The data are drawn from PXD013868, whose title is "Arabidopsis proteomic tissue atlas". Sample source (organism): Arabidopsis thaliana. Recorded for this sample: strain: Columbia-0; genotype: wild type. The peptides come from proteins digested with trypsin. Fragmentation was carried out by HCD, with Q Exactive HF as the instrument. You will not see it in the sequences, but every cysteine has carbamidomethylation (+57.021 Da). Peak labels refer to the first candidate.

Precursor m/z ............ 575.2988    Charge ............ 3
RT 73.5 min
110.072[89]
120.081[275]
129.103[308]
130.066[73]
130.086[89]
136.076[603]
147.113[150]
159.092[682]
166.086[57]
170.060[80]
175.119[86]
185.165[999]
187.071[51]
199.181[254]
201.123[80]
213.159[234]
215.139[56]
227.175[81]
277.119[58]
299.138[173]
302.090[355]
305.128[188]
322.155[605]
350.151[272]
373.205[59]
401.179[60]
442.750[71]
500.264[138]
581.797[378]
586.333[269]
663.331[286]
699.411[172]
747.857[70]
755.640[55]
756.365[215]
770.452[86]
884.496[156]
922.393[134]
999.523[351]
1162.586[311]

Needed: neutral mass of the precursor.
1722.875 Da, i.e. (m/z − 1.00728) × 3.

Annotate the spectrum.
147.113	y1 +K
373.205	y3 +PE
586.333	y5 +GR
699.411	y6 +L
770.452	y7 +A
884.496	y8 +N
442.750	y8(2+)
999.523	y9 +N[Deamidated]
500.264	y9(2+)
1162.586	y10 +Y
581.797	y10(2+)
663.331	y11(2+) +Y
756.365	y12(2+) +W
213.159	b2 +LV
129.103	y1-H2O
130.086	y1-NH3
130.066	y2-NH3(2+)
747.857	y12-NH3(2+)
185.165	a2
322.155	internal-WY-CO
350.151	internal-WY
136.076	imm(Y)
159.092	imm(W)

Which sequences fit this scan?
LVWYYN[Deamidated]NALGRPEK
Match confidence: 0.99